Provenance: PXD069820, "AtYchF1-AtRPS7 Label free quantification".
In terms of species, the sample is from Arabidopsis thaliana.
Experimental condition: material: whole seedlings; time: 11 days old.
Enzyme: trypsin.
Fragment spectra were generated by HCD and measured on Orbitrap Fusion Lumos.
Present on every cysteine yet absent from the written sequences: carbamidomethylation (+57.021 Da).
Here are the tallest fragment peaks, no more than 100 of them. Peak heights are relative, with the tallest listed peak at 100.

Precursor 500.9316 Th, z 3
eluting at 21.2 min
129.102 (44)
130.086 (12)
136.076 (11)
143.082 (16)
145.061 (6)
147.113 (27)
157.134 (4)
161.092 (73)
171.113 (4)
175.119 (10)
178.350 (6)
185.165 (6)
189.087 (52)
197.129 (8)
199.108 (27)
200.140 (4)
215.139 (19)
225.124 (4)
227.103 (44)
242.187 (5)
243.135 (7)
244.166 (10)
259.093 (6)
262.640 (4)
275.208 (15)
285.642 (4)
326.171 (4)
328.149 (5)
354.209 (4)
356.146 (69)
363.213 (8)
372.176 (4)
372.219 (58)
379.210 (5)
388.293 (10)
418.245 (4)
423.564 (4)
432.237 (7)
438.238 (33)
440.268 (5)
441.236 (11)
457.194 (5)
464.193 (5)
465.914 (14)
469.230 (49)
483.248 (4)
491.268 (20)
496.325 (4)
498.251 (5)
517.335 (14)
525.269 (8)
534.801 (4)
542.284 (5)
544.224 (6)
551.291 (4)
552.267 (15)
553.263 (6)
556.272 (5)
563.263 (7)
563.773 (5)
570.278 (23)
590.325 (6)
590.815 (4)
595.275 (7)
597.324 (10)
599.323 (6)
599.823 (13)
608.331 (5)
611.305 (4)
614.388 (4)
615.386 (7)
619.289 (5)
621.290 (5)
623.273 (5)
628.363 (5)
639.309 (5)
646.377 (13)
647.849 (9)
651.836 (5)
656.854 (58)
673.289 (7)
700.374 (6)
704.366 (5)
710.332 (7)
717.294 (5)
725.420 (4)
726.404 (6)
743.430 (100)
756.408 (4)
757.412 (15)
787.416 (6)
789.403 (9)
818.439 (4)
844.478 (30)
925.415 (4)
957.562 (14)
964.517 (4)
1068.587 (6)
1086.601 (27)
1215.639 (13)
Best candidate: TSPEELTPEEIKK - 0.99
Calculated mass: 1499.7719 Da
Fragment assignments: y6 743.43; a2 161.09; internal PEE 356.15; y6^2+ 372.22; y11^2+ 656.85; b2 189.09; internal PEEL 469.23; y1-18 129.10; internal PE 227.10; y11^3+ 438.24; y7 844.48; y9 1086.60; internal TP 199.11; y1 147.11; internal PEELT 570.28; internal LT 215.14; y2 275.21; y8 957.56; y4 517.34; y5 646.38; y10 1215.64; y1-17 130.09; internal ELTP 441.24; y3 388.29; internal PEEIK 597.32; y11-18^2+ 647.85; y6-18^2+ 363.21; internal LT-18 197.13; internal EL 243.14; y6-17 726.40; y12^2+ 700.37; y10-18^2+ 599.32; internal EE 259.09; b5 544.22; y9-18 1068.59; y10^2+ 608.33; y5-18 628.36; internal TPE 328.15; internal TPEE 457.19; internal IK 242.19; y9-18^2+ 534.80; y6-18 725.42; internal TP-28 171.11; internal EEL 372.18; internal EL-18 225.12